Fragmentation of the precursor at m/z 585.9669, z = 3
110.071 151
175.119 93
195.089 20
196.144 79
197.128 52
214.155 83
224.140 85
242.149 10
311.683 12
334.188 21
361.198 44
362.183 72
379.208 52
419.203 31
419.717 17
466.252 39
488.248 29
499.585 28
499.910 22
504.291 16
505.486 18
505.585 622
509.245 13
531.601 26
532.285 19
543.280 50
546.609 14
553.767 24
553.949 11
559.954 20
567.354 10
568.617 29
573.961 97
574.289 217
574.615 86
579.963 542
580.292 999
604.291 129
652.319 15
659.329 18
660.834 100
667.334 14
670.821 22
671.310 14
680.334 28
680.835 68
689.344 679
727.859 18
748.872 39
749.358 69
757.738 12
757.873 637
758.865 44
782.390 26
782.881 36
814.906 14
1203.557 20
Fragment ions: 110.07 -> H immonium, 175.12 -> y1, 195.09 -> int(HG), 214.16 -> a2, 224.14 -> b2-H2O, 242.15 -> b2, 311.68 -> y5++, 361.20 -> b3-H2O, 362.18 -> b3-NH3, 379.21 -> b3, 419.20 -> b4-NH3, 419.72 -> y7++, 466.25 -> y4, 488.25 -> y8++, 505.59 -> y13+++, 532.29 -> b5-NH3, 543.28 -> y14+++, 553.77 -> y9++, 579.96 -> parent-H2O+++, 580.29 -> parent-NH3+++, 604.29 -> y10++, 652.32 -> y11-NH3++, 660.83 -> y11++, 680.33 -> y12-H2O++, 680.84 -> y12-NH3++, 689.34 -> y12++, 748.87 -> y13-H2O++, 749.36 -> y13-NH3++, 757.87 -> y13++, 782.39 -> b14-H2O++, 782.88 -> b14-NH3++
Assignment: QLHGLTMHSERPGHR (prob. 0.99)
Modifications: none
Molecular formula: C73H118N28O21S
Calculated monoisotopic mass: 1754.8747 Da
Precursor mass error: +2.4 ppm
Share of listed intensity explained: 84%
Bonds covered: 11 of 14
From protein: aldehyde dehydrogenase (NAD(+)) (Celly_1128, F0RFK8)
Neutral mass: 1754.879 Da

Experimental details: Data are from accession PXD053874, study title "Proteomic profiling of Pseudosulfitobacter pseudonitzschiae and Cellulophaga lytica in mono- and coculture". The study covers Cellulophaga lytica and Pseudosulfitobacter pseudonitzschiae. Sample details: material: cells from agar colonies; medium: RMAR agar (1.2% agar). The proteins were cleaved with trypsin. Fragmentation by HCD; spectra measured on Orbitrap Exploris 480.